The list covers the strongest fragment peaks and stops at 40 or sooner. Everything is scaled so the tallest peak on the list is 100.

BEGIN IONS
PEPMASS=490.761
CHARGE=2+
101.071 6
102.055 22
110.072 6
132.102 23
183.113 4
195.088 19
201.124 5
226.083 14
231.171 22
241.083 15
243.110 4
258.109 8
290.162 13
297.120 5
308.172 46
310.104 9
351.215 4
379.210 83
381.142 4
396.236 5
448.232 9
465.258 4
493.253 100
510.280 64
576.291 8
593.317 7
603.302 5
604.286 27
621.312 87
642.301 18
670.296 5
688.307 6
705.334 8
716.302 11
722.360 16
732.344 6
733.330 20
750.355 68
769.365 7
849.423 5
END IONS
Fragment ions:
ion	m/z
y1	132.102
y2	231.171
b2	195.088
b3	308.172
b4	379.210
b5	493.253
b6	621.312
b7	750.355
b8	849.423
b3-H2O	290.162
b6-H2O	603.302
b6-NH3	604.286
b7-H2O	732.344
b7-NH3	733.330
a4	351.215
a5	465.258
a6	593.317
a7	722.360
internal NQ	243.110
internal QE	258.109
Q immonium	101.071
E immonium	102.055
H immonium	110.072
Ranking: {"HGLANQEVL": 0.99}
Modified residues: none; Formula: C42H69N13O14; Theoretical neutral mass: 979.5087 Da; Intensity explained: 75%; Backbone bonds with an ion: 7 of 8; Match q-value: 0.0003; Source protein: Probable citrate synthase, mitochondrial (cts-1, P34575); Observed mass: 979.507 Da

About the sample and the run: Material from Caenorhabditis elegans was analysed. The study asks whether the disordered C-terminal domain of the synaptonemal complex protein SYP-4 carries phosphorylation sites that regulate meiotic crossovers in C. elegans. HA-tagged SYP-4 was immunoprecipitated from meiotic nuclei of synchronised young adults (three biological replicates; two trypsin-digested, one chymotrypsin-digested) and analysed for phosphosites. There are no treatment or genotype comparisons. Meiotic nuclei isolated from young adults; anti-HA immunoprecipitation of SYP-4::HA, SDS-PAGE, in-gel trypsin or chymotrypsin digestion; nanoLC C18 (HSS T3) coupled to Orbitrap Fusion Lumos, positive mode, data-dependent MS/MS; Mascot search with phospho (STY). Recorded for this sample: strain: syp-4::ha(ie29); gfp::cosa-1(meIs8); genotype: HA-tagged SYP-4, GFP-tagged COSA-1; material: meiotic nuclei from germline; time: young adult (48 hours after L1); medium: peptone-enriched nematode growth medium with E. coli OP50; treatment: bait: anti-HA antibody (SYP-4::HA); extract: anti-HA immunoprecipitation, in-gel digestion. The peptides come from proteins digested with chymotrypsin.